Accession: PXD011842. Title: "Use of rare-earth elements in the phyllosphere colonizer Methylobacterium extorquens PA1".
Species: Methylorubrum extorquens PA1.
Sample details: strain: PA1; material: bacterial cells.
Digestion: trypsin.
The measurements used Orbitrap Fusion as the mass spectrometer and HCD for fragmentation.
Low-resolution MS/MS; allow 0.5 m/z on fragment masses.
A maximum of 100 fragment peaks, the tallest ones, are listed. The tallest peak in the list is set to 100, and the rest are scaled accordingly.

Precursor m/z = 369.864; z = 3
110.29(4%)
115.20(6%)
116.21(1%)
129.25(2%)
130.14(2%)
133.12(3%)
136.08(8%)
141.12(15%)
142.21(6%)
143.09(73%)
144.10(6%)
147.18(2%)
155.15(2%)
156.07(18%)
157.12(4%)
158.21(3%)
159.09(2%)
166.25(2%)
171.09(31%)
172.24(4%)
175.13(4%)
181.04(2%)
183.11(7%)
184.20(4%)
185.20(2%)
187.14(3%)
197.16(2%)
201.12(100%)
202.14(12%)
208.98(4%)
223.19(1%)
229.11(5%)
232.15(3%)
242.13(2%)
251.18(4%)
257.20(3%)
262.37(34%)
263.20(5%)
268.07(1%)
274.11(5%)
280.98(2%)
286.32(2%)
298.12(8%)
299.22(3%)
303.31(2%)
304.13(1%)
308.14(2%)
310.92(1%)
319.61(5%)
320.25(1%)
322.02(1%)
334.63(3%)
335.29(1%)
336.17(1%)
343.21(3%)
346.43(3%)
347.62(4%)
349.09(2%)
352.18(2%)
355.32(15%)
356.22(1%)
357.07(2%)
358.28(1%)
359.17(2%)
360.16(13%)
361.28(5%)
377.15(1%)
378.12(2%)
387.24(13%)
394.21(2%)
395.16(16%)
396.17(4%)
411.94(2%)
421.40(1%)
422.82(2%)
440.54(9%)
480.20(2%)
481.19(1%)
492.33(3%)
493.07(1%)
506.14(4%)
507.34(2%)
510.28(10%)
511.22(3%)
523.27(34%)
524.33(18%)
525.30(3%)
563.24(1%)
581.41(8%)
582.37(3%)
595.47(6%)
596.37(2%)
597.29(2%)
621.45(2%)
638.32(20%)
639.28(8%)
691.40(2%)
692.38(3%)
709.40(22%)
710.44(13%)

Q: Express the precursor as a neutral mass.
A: The calculation (m/z − 1.00728) × 3 returns 1106.570 Da.

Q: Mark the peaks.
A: 360.16 y3, 523.27 y4, 262.37 y4^2, 638.32 y5, 709.40 y6, 355.32 y6^2, 440.54 y8^2, 229.11 b2, 201.12 a2, 136.08 imm Y, 361.28 y3 iso1, 639.28 y5 iso1, 710.44 y6 iso1

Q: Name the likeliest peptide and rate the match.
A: DIGLADYGRK (almost certain)

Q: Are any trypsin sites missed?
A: Yes: after R9 (1 in all).

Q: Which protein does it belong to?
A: Adenosylhomocysteinase (ahcY, A9VYP7), residues 11 to 20.

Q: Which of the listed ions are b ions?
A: b2.